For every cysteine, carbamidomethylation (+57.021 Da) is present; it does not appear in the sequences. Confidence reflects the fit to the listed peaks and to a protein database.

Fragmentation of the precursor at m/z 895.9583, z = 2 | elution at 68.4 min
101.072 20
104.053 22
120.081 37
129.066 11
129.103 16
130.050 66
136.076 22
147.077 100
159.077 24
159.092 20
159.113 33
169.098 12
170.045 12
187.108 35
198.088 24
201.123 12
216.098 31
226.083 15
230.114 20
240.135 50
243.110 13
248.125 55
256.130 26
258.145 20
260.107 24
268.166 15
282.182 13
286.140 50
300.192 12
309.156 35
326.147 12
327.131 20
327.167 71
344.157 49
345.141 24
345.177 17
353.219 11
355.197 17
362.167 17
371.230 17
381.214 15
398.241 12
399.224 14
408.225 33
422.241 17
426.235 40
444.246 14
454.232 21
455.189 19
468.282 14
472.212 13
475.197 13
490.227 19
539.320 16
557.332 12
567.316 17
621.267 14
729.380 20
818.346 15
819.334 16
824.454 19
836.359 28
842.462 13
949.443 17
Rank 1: ASVSVLGDILGSAMQNTQ (prob. 99%)
Elemental formula: C74H127N21O28S; Calculated monoisotopic mass: 1789.8880 Da; Precursor mass error: +7.8 ppm; Observed mass: 1789.902 Da
Fragment assignments:
* 101.072 = imm(Q)
* 104.053 = imm(M)
* 129.066 = y1-H2O
* 130.050 = y1-NH3
* 147.077 = y1
* 159.077 = b2
* 159.113 = SV-CO internal
* 169.098 = SV-H2O internal
* 187.108 = SV internal
* 198.088 = NT-H2O internal
* 216.098 = NT internal
* 230.114 = y2-H2O
* 240.135 = b3-H2O
* 243.110 = QN internal
* 248.125 = y2
* 258.145 = b3
* 260.107 = MQ internal
* 282.182 = SVL-H2O internal
* 286.140 = LGD internal
* 300.192 = SVL internal
* 327.167 = b4-H2O
* 344.157 = y3-H2O
* 345.141 = y3-NH3
* 345.177 = b4
* 362.167 = y3
* 371.230 = ILGS internal
* 399.224 = LGDI internal
* 426.235 = b5-H2O
* 444.246 = b5
* 472.212 = y4-H2O
* 475.197 = MQNT internal
* 490.227 = y4
* 539.320 = b6-H2O
* 557.332 = b6
* 621.267 = y5
* 729.380 = b8
* 818.346 = y8-H2O
* 819.334 = y8-NH3
* 824.454 = b9-H2O
* 836.359 = y8
* 842.462 = b9
* 949.443 = y9

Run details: Species: Homo sapiens. Trypsin digestion, strong anion exchange enrichment with 0.4/0.8/1.6 M NaCl elution, chondroitinase ABC partial depolymerization; LC-MS/MS with HCD on Q Exactive (some on Orbitrap Fusion); variable collision energy and sodium adducts. Sample details: material: plasma; extract: strong anion exchange eluate, 1.6 M NaCl, chondroitinase ABC; method: Q Exactive, HCD. Fragment ions were generated by HCD.